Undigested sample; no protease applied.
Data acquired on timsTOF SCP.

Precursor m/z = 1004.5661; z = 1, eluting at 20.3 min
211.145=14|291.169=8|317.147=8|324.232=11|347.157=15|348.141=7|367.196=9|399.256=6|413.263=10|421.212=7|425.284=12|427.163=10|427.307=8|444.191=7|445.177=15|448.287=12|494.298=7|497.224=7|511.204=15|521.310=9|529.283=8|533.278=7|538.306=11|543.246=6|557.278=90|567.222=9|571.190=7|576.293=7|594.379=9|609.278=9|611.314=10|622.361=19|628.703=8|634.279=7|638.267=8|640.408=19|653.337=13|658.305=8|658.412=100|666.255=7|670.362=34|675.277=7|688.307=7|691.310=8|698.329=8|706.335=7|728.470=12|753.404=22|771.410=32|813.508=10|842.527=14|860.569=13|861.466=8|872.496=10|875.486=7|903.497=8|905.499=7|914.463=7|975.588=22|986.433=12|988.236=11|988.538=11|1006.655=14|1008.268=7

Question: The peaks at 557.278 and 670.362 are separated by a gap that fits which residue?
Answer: Peak-to-peak difference 113.084; matches leucine or isoleucine (L/I), residue mass 113.084.

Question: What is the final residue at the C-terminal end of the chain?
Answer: Lysine, written K.

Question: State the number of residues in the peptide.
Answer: Number of residues: 9.

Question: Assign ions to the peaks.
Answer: internal-PI at 211.145; internal-PII at 324.232; internal-PIIT at 425.284; b4-NH3 at 427.163; b4 at 444.191; y4 at 448.287; a5 at 529.283; b5 at 557.278; y6-H2O at 640.408; b6-NH3 at 653.337; y6 at 658.412; b6 at 670.362; b7-H2O at 753.404; b7 at 771.410; y8 at 903.497

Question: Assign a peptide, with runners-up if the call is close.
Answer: TNMPIITSK
ID confidence: 0.90

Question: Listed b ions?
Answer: b4, b5, b6 and b7.

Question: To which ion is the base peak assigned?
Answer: m/z 658.412 is labelled y6, which refers to the last 6 residues (PIITSK), charge 1+.